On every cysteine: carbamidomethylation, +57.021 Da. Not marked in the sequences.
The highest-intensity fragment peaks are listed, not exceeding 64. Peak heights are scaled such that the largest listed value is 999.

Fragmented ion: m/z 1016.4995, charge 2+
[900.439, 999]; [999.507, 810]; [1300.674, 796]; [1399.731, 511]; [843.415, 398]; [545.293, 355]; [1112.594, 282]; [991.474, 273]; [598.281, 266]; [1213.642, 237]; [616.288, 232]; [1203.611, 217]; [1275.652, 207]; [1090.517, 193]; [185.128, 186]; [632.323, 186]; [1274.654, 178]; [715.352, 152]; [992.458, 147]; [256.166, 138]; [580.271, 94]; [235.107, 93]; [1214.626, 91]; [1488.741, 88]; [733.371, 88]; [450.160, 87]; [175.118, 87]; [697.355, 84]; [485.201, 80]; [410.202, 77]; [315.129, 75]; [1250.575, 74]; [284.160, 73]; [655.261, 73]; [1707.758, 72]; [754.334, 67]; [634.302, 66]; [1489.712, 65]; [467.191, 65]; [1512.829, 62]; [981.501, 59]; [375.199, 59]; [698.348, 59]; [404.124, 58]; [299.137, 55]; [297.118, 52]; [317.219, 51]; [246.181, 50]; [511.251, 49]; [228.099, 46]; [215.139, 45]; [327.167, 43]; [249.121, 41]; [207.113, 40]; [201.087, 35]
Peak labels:
175.118,y1
375.199,y3
991.474,y8
1090.517,y9
1203.611,y10
1274.654,y11
1488.741,y13
185.128,b2
256.166,b3
1275.652,y11 isotope
Candidate sequences:
* ALAAGCDVALVCNQTLAER [secure, 99%]
Modifications: only the fixed ones
Chemical formula: C83H142N26O29S2
Calculated monoisotopic mass: 2030.9877 Da
Precursor mass error: -1.6 ppm
Intensity explained: 18%
Source protein: beta-N-acetylhexosaminidase (SPO2502, Q5LQI8)
Species: Ruegeria pomeroyi
Residues whose order the peaks leave open: A1-L2, A4-C6, D7-V8, C12-L16, A17-E18
Looks chimeric with: STGSSTLVSTIVGPNSPSDVK (2+, m/z 1017.02): y2 246.181, y5 545.293, y6 632.323, b7 634.302, b8 733.371, y8 843.415, y9 900.439, y10 999.507, y11 1112.594, y12 1213.642, y13 1300.674, y14 1399.731, y15 1512.829

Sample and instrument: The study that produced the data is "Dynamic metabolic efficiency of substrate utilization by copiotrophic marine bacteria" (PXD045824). The study covers Alteromonas macleodii and Ruegeria pomeroyi DSS-3. Sample details: strain: DSS-3; material: cells; medium: acetate. The peptides result from digestion with trypsin. Acquisition instrument: Orbitrap Fusion.